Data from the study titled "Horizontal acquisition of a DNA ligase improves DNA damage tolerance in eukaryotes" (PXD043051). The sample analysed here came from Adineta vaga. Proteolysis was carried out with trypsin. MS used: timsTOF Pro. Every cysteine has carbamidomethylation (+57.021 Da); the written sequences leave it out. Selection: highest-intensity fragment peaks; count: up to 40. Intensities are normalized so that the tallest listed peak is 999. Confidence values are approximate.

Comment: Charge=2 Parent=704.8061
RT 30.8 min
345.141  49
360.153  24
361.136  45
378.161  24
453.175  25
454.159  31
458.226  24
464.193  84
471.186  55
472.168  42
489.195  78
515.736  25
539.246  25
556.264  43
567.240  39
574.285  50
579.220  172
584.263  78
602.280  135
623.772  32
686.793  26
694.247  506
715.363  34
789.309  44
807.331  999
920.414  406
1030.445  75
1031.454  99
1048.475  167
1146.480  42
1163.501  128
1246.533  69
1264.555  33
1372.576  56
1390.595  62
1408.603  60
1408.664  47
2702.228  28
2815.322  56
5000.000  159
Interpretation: GSTDQILDDCER, probability 99%
Mods: only the fixed ones | Molecular formula: C54H89N17O25S | Calculated mass: 1407.5936 Da | Share of listed intensity explained: 82% | Bonds covered: 8 of 11 | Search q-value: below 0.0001 | Residues whose order the peaks leave open: G1-S2, C10-R12
Peaks accounted for:
345.141	internal-TDQ
361.136	b4
458.226	internal-TDQI
464.193	y3
471.186	b5-18
472.168	b5-17
489.195	b5
515.736	y8-18^2+
574.285	a6
579.220	y4
584.263	b6-18
602.280	b6
623.772	y10-18^2+
694.247	y5
715.363	b7
807.331	y6
920.414	y7
1031.454	y8-17
1048.475	y8
1146.480	y9-17
1163.501	y9
1246.533	y10-18
1264.555	y10
1408.603	prec